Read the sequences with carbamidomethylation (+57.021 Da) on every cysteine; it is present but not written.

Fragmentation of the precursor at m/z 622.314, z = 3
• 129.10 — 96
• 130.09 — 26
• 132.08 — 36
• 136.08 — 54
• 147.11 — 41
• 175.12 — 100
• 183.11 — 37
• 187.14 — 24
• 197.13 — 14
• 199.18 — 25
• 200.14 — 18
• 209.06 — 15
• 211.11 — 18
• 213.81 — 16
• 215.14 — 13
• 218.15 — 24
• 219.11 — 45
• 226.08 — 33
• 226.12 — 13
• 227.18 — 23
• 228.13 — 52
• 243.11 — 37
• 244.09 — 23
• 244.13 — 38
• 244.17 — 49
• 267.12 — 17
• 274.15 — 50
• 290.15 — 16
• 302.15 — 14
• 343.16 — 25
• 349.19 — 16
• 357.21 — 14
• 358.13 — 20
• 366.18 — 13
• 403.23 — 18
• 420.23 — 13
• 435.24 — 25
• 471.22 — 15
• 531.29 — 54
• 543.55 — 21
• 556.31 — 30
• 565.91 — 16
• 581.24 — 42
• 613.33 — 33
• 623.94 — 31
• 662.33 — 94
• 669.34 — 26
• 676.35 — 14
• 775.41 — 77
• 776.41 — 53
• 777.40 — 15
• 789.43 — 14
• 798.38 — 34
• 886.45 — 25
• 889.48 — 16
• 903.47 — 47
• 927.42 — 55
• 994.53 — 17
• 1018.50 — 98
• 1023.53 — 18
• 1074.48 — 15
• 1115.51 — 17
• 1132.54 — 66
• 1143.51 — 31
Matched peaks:
m/z 147.11: y1 +K
m/z 218.15: y2 +A
m/z 349.19: y3 +M
m/z 420.23: y4 +A
m/z 676.35: y6 +QQ
m/z 789.43: y7 +L
m/z 1023.53: y9 +SF
m/z 243.11: b2 +NQ
m/z 129.10: y1-18
m/z 130.09: y1-17
m/z 200.14: y2-18
m/z 226.08: b2-17
Match: NQINEDKSFLQQAMAK
Confidence: 90%
PTMs: none; Calculated mass: 1863.9149 Da; Cleavages seen: 8 of 15; Source protein: Uncharacterized protein (DPMN_123141, A0A9D4JV35); Protein positions: 124-139; Organism: Dreissena polymorpha; Observed mass: 1863.920 Da

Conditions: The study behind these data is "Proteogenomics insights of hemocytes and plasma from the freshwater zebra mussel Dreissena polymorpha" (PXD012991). Source species: Dreissena polymorpha. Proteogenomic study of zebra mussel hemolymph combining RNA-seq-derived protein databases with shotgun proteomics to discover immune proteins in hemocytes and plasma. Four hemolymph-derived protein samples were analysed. Enzymatic digestion was performed using trypsin. Note that the instrument was Q Exactive.